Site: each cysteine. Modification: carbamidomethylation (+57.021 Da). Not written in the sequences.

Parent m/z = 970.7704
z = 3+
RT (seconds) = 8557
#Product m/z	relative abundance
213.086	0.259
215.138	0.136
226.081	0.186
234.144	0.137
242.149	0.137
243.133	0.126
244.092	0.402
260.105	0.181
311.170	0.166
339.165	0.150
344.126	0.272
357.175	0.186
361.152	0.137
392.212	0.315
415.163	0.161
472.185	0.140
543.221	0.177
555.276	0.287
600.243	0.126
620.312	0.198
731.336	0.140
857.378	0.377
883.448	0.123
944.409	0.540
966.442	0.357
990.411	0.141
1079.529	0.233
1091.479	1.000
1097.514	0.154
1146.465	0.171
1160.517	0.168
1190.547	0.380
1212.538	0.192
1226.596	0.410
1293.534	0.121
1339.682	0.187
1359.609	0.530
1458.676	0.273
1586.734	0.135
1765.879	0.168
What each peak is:
234.14  y2
392.21  y4
555.28  y5
857.38  y8
944.41  y9
1091.48  y10
1190.55  y11
731.34  b7
1146.47  b11
1293.53  b12
213.09  b2-H2O
344.13  b3-H2O
472.19  b4-H2O
543.22  b5-H2O
600.24  b6-H2O
215.14  internal IE-CO
226.08  internal EN-H2O
242.15  internal AGI
243.13  internal IE
244.09  internal EN
260.11  internal MQ
339.17  internal IEN-H2O
357.18  internal IEN
361.15  internal TMQ
Plausible peptides:
* ETMQAGIDNGEFIENAVFSGNMYGTSK | probable
Modified residues: none | Calculated mass: 2909.2848 Da | Intensity explained: 63% | Bond coverage: 10 of 26 | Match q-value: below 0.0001 | Observed mass: 2909.289 Da | Order not fixed by the main ion series: E1-I7, D8-E11, I13-A16, G20-M22, G24-T25, S26-K27

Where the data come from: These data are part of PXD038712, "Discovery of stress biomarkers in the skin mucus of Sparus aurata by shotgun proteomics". The sample comes from Sparus aurata. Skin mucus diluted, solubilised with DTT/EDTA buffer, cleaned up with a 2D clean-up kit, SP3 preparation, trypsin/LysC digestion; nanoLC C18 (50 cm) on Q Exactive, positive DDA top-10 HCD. Conditions of this sample: material: skin mucus; treatment: hypoxia. Digestion protease: trypsin. The spectra were recorded on Q Exactive.